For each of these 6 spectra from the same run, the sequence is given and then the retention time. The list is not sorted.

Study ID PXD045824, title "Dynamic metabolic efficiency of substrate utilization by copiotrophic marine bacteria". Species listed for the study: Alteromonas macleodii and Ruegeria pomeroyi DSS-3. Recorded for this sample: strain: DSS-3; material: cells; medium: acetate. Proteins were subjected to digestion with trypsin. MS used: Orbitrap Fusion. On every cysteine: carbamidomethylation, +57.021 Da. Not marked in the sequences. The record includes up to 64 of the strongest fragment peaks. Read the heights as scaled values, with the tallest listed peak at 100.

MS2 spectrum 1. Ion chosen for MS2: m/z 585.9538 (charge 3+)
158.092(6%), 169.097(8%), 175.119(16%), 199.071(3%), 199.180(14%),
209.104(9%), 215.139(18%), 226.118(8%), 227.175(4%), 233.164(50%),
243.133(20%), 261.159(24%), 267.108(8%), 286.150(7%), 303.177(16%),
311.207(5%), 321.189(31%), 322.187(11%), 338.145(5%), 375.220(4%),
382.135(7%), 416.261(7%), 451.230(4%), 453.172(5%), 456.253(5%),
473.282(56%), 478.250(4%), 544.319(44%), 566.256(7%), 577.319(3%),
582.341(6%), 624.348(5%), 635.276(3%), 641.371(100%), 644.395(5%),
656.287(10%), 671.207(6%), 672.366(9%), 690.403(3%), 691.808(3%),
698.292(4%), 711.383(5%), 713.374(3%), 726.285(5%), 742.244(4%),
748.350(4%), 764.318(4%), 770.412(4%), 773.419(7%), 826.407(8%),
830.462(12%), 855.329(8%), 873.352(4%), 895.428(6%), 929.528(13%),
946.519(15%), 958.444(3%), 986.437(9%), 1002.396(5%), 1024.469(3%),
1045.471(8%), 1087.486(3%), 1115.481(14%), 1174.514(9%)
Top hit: LFLAHEDCEPAGLGAR, 99%
What each peak is: 158.092 y1-NH3, 169.097 internal PA, 175.119 y1, 209.104 internal AH, 226.118 internal PAG, 233.164 a2, 261.159 b2, 267.108 internal HE, 286.150 y3-NH3, 303.177 y3, 321.189 y7++, 322.187 internal LAH, 338.145 internal AHE, 382.135 internal HED, 416.261 y4, 451.230 internal LAHE, 453.172 internal AHED, 456.253 y5-NH3, 473.282 y5, 544.319 y6, 582.341 b5, 624.348 y7-NH3, 641.371 y7, 656.287 y12++, 691.808 y13++, 711.383 b6, 748.350 y14++, 770.412 y8, 826.407 b7, 958.444 a8, 986.437 b8, 1045.471 y10, 1087.486 a9, 1115.481 b9, 1174.514 y11
RT: 78.6 min

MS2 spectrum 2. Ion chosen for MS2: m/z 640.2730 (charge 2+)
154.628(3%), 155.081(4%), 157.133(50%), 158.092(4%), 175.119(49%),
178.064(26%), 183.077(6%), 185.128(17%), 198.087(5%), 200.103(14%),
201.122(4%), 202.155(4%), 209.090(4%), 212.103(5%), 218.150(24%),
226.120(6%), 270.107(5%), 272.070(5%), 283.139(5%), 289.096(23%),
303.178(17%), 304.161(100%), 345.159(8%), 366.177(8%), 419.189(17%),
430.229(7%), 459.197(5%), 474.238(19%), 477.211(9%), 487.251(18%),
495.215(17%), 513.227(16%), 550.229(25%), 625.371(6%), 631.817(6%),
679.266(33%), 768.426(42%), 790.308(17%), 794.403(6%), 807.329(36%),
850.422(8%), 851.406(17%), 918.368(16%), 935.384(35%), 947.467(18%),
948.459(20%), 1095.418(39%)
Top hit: ALCQQEMDER, 99%
What each peak is: 157.133 a2, 158.092 y1-NH3, 175.119 y1, 185.128 b2, 289.096 internal CQ, 304.161 y2, 345.159 b3, 419.189 y3, 550.229 y4, 679.266 y5, 790.308 y6-NH3, 807.329 y6, 918.368 y7-NH3, 935.384 y7, 1095.418 y8
RT: 46.6 min

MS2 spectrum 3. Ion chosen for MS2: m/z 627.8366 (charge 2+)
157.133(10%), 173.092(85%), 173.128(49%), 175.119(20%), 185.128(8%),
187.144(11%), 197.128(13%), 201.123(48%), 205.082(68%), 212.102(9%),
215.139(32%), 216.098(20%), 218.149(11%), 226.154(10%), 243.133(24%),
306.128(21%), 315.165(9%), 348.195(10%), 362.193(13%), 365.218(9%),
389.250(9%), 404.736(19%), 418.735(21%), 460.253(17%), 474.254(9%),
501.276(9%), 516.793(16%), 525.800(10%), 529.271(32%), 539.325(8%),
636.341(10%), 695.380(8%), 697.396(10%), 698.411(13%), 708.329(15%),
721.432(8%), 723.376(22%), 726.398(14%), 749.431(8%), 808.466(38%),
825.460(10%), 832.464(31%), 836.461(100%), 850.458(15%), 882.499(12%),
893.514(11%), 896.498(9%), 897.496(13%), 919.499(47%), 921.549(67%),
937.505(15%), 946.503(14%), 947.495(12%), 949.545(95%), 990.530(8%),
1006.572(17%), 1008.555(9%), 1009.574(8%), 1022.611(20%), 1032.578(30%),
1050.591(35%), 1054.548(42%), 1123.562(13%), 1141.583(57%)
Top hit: ISGDRPPLLTAD, 99%
What each peak is: 173.092 internal TA, 173.128 a2, 187.144 internal LT-CO, 197.128 internal LT-H2O, 201.123 b2, 205.082 y2, 215.139 internal LT, 306.128 y3, 362.193 b7++, 418.735 b8++, 501.276 a5, 516.793 b10-H2O++, 525.800 b10++, 529.271 b5, 695.380 a7, 723.376 b7, 726.398 y7, 808.466 a8, 836.461 b8, 882.499 y8, 921.549 a9, 949.545 b9, 1032.578 b10-H2O, 1050.591 b10, 1054.548 y10, 1123.562 y11-H2O, 1141.583 y11
RT: 74.3 min

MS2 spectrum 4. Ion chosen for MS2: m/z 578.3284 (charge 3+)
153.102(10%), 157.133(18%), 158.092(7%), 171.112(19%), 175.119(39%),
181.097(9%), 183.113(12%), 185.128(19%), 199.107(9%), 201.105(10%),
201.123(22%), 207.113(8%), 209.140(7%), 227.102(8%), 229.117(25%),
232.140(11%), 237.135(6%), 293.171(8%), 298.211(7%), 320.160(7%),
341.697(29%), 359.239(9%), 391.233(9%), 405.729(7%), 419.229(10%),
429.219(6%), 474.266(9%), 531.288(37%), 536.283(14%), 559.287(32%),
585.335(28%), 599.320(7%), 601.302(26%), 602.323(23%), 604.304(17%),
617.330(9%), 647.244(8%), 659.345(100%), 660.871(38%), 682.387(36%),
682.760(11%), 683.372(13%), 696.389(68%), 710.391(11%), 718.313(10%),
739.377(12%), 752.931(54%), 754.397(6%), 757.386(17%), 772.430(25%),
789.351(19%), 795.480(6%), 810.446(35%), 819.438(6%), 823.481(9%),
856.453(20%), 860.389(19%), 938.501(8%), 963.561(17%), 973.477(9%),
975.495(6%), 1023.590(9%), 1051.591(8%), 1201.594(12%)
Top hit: LDIASNRPALPPEIAR, 99%
What each peak is: 158.092 y1-NH3, 175.119 y1, 201.123 a2, 229.117 b2, 293.171 y5++, 341.697 y6++, 359.239 y3, 429.219 internal ASNR, 585.335 y5, 660.871 y12++, 682.387 y6, 696.389 y13++, 752.931 y14++, 810.446 y15++, 938.501 b9, 963.561 y9, 1023.590 a10, 1051.591 b10
Looks chimeric with: HVIDAFAEPMPEENGQRPFK (4+, m/z 578.78): 237.135 b2, 391.233 y3, 536.283 b5, 975.495 y8, 1201.594 y10
RT: 84.1 min

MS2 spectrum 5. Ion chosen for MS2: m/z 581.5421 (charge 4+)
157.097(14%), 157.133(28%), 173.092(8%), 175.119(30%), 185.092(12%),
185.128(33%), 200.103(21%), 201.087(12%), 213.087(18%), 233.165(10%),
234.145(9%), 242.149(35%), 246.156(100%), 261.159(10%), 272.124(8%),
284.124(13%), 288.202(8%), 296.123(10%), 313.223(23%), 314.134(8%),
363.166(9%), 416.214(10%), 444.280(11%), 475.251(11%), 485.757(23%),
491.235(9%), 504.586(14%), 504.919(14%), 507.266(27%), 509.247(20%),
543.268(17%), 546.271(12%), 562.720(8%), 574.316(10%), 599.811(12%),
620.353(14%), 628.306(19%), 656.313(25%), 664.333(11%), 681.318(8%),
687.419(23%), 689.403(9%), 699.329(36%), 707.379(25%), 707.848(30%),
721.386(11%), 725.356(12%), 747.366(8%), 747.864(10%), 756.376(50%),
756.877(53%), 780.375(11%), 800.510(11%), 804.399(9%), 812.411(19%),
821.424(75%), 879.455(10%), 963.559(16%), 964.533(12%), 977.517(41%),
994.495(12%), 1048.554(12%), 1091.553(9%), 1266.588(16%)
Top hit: AKTDPDALPSEIDGLEGRPDAR, 99%
What each peak is: 175.119 y1, 246.156 y2, 284.124 internal PDA, 296.123 internal TDP-H2O, 314.134 internal TDP, 416.214 b4, 485.757 y9++, 504.586 y14+++, 504.919 y14+++ iso1, 543.268 y10++, 599.811 y11++, 664.333 y12++, 681.318 b7-H2O, 699.329 b7, 707.848 y13++, 747.366 y14-H2O++, 747.864 y14-NH3++, 756.376 y14++, 756.877 y14++ iso1, 804.399 y15-NH3++, 812.411 b8
RT: 82.6 min

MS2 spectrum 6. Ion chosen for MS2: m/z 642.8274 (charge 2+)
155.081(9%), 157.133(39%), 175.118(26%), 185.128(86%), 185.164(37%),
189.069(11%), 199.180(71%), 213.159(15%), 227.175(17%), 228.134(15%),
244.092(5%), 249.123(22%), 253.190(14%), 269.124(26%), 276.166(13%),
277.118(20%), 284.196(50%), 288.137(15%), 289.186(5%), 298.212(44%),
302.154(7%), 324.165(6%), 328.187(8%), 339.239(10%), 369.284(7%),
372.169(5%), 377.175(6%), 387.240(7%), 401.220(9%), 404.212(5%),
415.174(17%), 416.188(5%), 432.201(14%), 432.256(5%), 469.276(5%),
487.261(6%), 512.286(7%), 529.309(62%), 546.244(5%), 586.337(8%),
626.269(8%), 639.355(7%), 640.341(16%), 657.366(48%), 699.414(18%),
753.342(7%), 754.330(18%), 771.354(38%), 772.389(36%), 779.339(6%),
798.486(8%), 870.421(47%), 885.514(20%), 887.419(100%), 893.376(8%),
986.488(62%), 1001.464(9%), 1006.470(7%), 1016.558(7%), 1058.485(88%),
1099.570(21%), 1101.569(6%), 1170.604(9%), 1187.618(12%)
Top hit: LIGMVQPNPCR, 90%
What each peak is: 175.118 y1, 199.180 a2, 227.175 b2, 284.196 b3, 288.137 internal GMV, 302.154 internal IGM, 401.220 internal IGMV, 415.174 y3-NH3, 432.201 y3, 546.244 y4, 626.269 y5-NH3, 754.330 y6-NH3, 771.354 y6, 870.421 y7, 1001.464 y8, 1058.485 y9
Looks chimeric with: LALVDDQPGVTR (2+, m/z 642.35): 185.128 b2, 276.166 y2, 298.212 b3, 432.256 y4, 529.309 y5, 657.366 y6, 772.389 y7, 887.419 y8, 986.488 y9, 1099.570 y10, 1170.604 y11
RT: 70.9 min